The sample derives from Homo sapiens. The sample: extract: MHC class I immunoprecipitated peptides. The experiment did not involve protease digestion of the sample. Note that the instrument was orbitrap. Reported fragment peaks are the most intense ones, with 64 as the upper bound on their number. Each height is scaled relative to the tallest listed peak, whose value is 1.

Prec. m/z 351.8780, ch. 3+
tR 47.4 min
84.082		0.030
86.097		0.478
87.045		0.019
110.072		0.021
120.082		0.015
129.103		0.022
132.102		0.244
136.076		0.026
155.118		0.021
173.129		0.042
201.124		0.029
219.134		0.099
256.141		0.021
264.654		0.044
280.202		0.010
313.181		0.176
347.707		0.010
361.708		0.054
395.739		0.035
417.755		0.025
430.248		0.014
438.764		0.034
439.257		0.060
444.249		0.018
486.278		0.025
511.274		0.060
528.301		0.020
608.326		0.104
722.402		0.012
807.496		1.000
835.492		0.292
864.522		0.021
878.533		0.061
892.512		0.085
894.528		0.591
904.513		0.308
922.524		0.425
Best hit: RTNRPPLSL
Est. probability: 0.98
Elemental formula: C45H80N16O13; Calculated monoisotopic mass: 1052.6091 Da; Precursor mass error: +2.9 ppm; Intensity explained: 87%; Cleavages seen: 5 of 8; From protein: Large ribosomal subunit protein eL18 (RPL18, Q07020); Protein positions: 55-63; Measured neutral mass: 1052.612 Da; Order taken from the database: R1-R4
Ions assigned:
84.082		0.030 unassigned
86.097		0.478 immonium L/I
87.045		0.019 unassigned
110.072		0.021 unassigned
120.082		0.015 unassigned
129.103		0.022 unassigned
132.102		0.244 y1
136.076		0.026 unassigned
155.118		0.021 unassigned
173.129		0.042 unassigned
201.124		0.029 y2-H2O
219.134		0.099 y2
256.141		0.021 b4-NH3++
264.654		0.044 b4++
280.202		0.010 unassigned
313.181		0.176 b5++
347.707		0.010 unassigned
361.708		0.054 b6++
395.739		0.035 unassigned
417.755		0.025 unassigned
430.248		0.014 unassigned
438.764		0.034 unassigned
439.257		0.060 unassigned
444.249		0.018 unassigned
486.278		0.025 unassigned
511.274		0.060 b4-NH3
528.301		0.020 b4
608.326		0.104 b5-NH3
722.402		0.012 b6
807.496		1.000 a7
835.492		0.292 b7
864.522		0.021 unassigned
878.533		0.061 unassigned
892.512		0.085 unassigned
894.528		0.591 a8
904.513		0.308 b8-H2O
922.524		0.425 b8